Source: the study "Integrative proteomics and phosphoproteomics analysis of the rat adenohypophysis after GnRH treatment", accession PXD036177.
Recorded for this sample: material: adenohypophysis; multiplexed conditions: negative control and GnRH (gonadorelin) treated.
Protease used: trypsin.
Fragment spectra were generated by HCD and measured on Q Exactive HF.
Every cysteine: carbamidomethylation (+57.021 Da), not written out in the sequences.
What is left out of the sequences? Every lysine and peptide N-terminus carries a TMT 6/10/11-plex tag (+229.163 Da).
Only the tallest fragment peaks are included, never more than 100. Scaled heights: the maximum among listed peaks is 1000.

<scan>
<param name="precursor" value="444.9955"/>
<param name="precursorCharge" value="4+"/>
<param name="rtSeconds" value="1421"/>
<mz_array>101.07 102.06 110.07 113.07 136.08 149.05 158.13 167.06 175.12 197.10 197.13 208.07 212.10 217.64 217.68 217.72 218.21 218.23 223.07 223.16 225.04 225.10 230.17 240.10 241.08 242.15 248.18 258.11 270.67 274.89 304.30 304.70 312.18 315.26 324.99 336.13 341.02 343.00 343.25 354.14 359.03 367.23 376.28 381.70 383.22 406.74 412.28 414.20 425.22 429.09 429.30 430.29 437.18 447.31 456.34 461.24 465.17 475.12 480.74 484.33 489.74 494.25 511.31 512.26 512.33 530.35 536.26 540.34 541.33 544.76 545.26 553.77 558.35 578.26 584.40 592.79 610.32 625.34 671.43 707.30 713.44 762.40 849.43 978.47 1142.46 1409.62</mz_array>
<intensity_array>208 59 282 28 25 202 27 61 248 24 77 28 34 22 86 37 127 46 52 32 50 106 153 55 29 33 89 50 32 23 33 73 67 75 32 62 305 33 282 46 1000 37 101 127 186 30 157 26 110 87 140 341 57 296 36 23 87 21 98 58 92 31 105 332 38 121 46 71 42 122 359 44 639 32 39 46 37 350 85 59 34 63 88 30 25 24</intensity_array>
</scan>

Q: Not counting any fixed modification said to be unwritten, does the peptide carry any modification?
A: The answer is no.

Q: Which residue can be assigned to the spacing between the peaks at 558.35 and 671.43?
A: Taking the difference yields 113.08, in agreement with leucine or isoleucine (L/I), residue mass 113.08.

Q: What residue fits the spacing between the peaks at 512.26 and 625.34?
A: It works out to 113.08, which fits leucine or isoleucine (L/I) (residue mass 113.08).

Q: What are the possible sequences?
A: LSQLQESHLEAHR
Estimated probability: 0.99

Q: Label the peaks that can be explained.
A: 175.12 = y1 +R, 312.18 = y2 +H, 383.22 = y3 +A, 512.26 = y4 +E, 625.34 = y5 +L, 762.40 = y6 +H, 381.70 = y6 2+, 849.43 = y7 +S, 425.22 = y7 2+, 978.47 = y8 +E, 489.74 = y8 2+, 553.77 = y9 2+ +Q, 610.32 = y10 2+ +L, 343.25 = b1 +L, 430.29 = b2 +S, 558.35 = b3 +Q, 671.43 = b4 +L, 494.25 = y4-H2O, 480.74 = y8-H2O 2+, 544.76 = y9-H2O 2+, 545.26 = y9-NH3 2+, 412.28 = b2-H2O, 540.34 = b3-H2O, 541.33 = b3-NH3, 315.26 = a1, 530.35 = a3, 197.10 = internal SH-CO, 225.10 = internal SH, 240.10 = internal QE-H2O, 242.15 = internal QL, 258.11 = internal QE, 336.13 = internal ESH-H2O, 354.14 = internal ESH, 101.07 = imm Q, 102.06 = imm E, 110.07 = imm H, 230.17 = tag ion

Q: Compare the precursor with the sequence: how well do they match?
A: Calculated m/z: 444.9943; error: +2.7 ppm.

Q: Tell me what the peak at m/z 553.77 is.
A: The peak at m/z 553.77 is the ion y9 2+, which here means the last 9 residues (QESHLEAHR), charge 2+.

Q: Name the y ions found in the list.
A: y1, y2, y3, y4, y5, y6, y7, y8, y9 and y10.